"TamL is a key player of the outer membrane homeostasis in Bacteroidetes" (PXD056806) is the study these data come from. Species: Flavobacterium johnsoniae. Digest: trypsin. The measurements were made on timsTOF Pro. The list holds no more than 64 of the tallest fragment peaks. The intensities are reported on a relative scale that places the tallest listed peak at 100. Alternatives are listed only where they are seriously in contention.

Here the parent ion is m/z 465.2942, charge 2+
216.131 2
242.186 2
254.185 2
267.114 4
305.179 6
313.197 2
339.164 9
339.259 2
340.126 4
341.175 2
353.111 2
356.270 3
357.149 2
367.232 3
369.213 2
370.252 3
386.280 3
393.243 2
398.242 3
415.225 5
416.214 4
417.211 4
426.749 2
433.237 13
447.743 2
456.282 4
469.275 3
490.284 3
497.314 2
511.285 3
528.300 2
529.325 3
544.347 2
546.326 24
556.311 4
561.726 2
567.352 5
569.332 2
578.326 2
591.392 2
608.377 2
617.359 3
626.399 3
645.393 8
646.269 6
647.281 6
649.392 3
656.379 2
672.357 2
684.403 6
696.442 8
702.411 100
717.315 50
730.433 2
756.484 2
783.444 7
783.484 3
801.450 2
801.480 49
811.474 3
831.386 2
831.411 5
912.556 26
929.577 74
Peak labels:
* 305.179 = y3
* 433.237 = y4
* 546.326 = y5
* 645.393 = y6
* 702.411 = y7
* 801.480 = y8
* 696.442 = b7
* 783.484 = b8
* 216.131 = y2-H2O
* 415.225 = y4-H2O
* 416.214 = y4-NH3
* 684.403 = y7-H2O
* 367.232 = b4-NH3
* 608.377 = b6-NH3
* 456.282 = precursor-H2O²⁺
* 929.577 = precursor
* 398.242 = GVLQ internal
Proposed peptides:
1. KVGVLQASK (99%)
Modifications: none; Molecular formula: C41H76N12O12; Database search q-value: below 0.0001; Neutral mass: 928.574 Da